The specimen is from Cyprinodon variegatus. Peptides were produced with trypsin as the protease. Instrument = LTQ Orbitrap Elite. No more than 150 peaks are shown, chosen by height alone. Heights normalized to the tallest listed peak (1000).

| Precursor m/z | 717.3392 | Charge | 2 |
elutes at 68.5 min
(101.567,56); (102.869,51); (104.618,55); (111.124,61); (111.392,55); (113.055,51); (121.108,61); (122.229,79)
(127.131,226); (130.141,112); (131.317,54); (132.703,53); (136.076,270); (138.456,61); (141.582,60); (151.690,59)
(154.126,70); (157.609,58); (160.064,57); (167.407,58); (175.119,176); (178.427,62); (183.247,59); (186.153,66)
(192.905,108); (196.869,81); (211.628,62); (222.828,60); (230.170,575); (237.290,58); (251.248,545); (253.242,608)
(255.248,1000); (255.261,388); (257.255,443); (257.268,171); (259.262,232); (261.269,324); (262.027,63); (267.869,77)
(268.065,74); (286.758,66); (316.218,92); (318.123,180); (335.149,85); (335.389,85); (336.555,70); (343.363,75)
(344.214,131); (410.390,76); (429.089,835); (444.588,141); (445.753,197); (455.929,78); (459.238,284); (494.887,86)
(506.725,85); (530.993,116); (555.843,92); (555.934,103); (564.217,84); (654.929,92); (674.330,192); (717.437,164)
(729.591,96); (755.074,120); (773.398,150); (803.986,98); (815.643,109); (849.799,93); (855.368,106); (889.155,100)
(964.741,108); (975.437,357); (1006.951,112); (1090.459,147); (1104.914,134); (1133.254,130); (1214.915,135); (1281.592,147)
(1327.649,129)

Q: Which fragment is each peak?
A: whole tag = 230.170; y7 = 975.437; b2 = 459.238; Imm-Y = 136.076; reporter = 127.131; b4 = 674.330; y2-NH3 = 318.123; y1 = 175.119; b5 = 773.398; y8 = 1090.459; b1 = 344.214; reporter = 130.141; a1 = 316.218; y2 = 335.149

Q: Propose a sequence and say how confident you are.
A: (tmt)-NN(deam)SQVYYC(cam)R
P(correct): 0.99
Other candidates: none close

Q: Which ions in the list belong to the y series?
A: y1, y2, y7 and y8.